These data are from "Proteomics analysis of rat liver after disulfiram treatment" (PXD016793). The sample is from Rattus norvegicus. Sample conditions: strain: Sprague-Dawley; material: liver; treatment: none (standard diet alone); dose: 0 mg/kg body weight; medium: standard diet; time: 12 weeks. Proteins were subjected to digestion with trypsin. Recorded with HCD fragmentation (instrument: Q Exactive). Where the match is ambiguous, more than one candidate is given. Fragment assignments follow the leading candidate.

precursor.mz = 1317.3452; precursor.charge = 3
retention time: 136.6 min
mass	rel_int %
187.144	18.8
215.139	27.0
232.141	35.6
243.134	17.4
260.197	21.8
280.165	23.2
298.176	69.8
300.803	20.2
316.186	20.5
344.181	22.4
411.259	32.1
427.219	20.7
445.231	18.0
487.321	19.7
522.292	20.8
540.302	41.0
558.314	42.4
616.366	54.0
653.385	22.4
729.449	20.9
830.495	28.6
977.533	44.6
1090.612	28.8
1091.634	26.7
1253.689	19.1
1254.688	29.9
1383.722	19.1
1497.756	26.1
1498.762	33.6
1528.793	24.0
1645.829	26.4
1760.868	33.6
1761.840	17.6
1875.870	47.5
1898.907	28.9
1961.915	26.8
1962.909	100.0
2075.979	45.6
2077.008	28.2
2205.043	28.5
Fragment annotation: 232.141 y2, 1528.793 y29++
Call: VFQGNANYAENFIQSIVSTVEPALRQEATLVVGGDGR (tentative)
Neutral mass: 3949.014 Da
Likely interfering peptide: LTTIELSDDFDEYIM[Oxidation]TIEQVIK [z=2] - 215.139 b2, 260.197 y2, 316.186 b3, 487.321 y4, 558.314 b5, 616.366 y5, 729.449 y6, 830.495 y7, 977.533 y8, 1090.612 y9, 1253.689 y10, 1497.756 y12, 1961.915 y16